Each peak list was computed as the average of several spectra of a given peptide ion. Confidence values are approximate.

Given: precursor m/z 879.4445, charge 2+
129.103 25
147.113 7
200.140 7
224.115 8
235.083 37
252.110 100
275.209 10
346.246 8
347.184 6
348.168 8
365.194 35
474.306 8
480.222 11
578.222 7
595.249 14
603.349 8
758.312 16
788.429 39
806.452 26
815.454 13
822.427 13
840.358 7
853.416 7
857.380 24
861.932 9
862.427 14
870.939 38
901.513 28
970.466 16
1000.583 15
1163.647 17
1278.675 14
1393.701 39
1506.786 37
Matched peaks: y1+ (147.11) | y2+ (275.21) | y3+ (346.25) | y4+ (474.31) | y5+ (603.35) | y7+ (788.43) | y8+ (901.51) | y9+ (1000.58) | y10+ (1163.65) | y11+ (1278.68) | y12+ (1393.70) | y13+ (1506.79) | y14++ (822.43) | b2+ (252.11) | b3+ (365.19) | b4+ (480.22) | b5+ (595.25) | b6+ (758.31) | b7+ (857.38) | b8+ (970.47) | y1-H2O+ (129.10) | b2-NH3+ (235.08) | b3-H2O+ (347.18) | b3-NH3+ (348.17) | b5-NH3+ (578.22) | b7-NH3+ (840.36) | a2+ (224.12) | precursor-NH3++ (870.94) | internal AK (200.14)
Peptide call: NHLDDYVIGQEQAKK - almost certain
Molecular formula: C76H120N22O26; Species: Escherichia coli; Stretches of unproven order: G9-Q10

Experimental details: The sample originates from Escherichia coli. Fragment ions were generated by HCD.